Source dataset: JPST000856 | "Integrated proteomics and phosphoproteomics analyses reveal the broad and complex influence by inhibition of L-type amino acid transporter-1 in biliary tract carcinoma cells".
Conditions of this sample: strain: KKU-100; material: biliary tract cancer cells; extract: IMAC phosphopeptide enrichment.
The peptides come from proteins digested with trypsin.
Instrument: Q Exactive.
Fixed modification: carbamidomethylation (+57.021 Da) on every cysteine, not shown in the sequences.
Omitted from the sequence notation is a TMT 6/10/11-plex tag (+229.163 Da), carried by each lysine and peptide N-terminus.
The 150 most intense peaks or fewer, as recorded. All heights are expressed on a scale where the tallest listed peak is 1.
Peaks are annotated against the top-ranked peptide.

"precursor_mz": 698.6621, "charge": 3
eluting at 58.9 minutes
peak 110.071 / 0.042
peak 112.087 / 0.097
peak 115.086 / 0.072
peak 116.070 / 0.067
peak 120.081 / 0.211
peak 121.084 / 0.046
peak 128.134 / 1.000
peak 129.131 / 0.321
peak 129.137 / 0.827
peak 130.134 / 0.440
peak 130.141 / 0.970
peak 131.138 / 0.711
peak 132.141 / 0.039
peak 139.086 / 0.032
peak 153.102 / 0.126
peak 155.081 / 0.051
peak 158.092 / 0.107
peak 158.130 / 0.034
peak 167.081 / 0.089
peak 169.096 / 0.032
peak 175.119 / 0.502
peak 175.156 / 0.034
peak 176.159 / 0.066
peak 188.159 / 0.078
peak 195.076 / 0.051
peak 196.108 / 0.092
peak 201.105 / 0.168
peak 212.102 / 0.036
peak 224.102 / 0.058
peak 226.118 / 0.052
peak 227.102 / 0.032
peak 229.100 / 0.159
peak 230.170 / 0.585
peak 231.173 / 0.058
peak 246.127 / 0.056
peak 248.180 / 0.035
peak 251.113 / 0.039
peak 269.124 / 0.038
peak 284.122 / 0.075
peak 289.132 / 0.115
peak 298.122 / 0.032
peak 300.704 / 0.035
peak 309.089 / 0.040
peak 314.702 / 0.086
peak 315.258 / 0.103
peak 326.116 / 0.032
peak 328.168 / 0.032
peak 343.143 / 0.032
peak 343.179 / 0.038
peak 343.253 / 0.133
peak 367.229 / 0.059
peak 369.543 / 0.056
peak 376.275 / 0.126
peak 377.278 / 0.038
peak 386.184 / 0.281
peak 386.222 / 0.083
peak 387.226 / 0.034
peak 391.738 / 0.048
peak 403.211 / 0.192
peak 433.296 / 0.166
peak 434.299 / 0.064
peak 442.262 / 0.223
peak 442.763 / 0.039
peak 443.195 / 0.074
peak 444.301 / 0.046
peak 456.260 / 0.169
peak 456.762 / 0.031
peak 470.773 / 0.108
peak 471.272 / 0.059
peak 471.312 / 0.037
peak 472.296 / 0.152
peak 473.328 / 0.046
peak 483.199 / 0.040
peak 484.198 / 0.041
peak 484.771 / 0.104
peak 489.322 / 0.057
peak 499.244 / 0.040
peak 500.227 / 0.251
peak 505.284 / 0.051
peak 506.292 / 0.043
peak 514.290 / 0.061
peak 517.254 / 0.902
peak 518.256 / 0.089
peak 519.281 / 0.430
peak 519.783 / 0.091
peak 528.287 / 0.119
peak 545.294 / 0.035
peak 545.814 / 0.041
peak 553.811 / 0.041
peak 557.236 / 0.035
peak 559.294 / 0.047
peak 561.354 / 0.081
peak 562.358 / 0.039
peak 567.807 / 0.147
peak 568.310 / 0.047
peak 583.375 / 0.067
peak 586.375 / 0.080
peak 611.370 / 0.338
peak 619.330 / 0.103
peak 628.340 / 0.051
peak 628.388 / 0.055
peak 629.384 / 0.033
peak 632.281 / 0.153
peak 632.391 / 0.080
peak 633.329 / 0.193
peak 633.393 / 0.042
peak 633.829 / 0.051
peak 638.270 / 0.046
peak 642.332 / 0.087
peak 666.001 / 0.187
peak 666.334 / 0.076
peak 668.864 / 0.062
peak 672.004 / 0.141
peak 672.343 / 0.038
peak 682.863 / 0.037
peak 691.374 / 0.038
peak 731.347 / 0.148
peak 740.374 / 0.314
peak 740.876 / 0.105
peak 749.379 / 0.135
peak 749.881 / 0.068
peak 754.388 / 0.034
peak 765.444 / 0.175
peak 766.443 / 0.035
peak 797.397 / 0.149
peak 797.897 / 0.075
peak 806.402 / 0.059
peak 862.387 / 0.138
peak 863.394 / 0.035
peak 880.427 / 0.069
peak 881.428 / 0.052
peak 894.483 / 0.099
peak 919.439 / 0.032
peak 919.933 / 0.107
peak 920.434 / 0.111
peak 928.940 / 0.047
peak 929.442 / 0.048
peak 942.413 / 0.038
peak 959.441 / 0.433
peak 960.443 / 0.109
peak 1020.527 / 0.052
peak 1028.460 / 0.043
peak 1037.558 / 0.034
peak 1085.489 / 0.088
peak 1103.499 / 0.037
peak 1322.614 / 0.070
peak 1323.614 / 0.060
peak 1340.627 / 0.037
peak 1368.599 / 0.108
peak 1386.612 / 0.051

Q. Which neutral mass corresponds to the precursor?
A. The m/z less the proton mass (1.00728), all multiplied by 3, is 2092.964 Da.

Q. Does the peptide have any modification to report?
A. Yes. Present: phosphorylation on S8.

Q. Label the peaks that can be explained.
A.
- y(1), 175.119
- y(3), 403.211
- y(4), 517.254
- y(5), 632.281
- y(6), 731.347
- y(7), 862.387
- y(8), 959.441
- b(1), 343.253
- b(2), 472.296
- b(3)^2, 314.702
- b(5)^2, 391.738
- b(6)^2, 456.260
- b(7)^2, 484.771
- y(1)-NH3, 158.092
- y(2)-NH3, 289.132
- y(3)-NH3, 386.184
- y(4)-H2O, 499.244
- y(4)-NH3, 500.227
- y(8)-NH3, 942.413
- y(9)-H3PO4, 1028.460
- y(10)-H3PO4, 1085.489
- y(13)-H3PO4, 1368.599
- b(3)-NH3, 611.370
- b(5)-NH3, 765.444
- b(6)-NH3, 894.483
- b(8)-H3PO4, 1037.558
- b(8)-H3PO4^2, 519.281
- b(9)-H3PO4^2, 567.807
- b(10)-H3PO4^2, 633.329
- b(11)-H3PO4^2, 682.863
- b(12)-H3PO4^2, 740.374
- b(13)-H3PO4^2, 797.397
- a(1), 315.258
- a(2), 444.301
- p-H3PO4^3, 666.001
- internal-PG, 155.081
- internal-PM-CO, 201.105
- internal-NP, 212.102
- internal-PM, 229.100
- internal-PGE, 284.122
- internal-PMV, 328.168
- internal-NPM, 343.143
- internal-PMVD, 443.195
- internal-PMVDN, 557.236
- imm. R-NH3, 112.087
- intact tag, 230.170
- reporter, 128.134
- reporter, 129.131
- reporter, 129.137
- reporter, 130.134
- reporter, 130.141
- reporter, 131.138
- reporter iso1, 132.141
- intact tag iso1, 231.173
- b(6)^2 iso1, 456.762
- y(4) iso1, 518.256
- b(8)-H3PO4^2 iso1, 519.783
- b(9)-H3PO4^2 iso1, 568.310
- b(10)-H3PO4^2 iso1, 633.829
- p-H3PO4^3 iso1, 666.334
- b(12)-H3PO4^2 iso1, 740.876
- b(5)-NH3 iso1, 766.443
- b(13)-H3PO4^2 iso1, 797.897
- y(7) iso1, 863.394
- y(8) iso1, 960.443

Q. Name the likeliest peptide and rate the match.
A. IERPGEGS[Phospho]PMVDNPMR (prob. 0.99)

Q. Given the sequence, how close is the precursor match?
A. The m/z should be 698.6619 in theory, so the error is +0.3 ppm.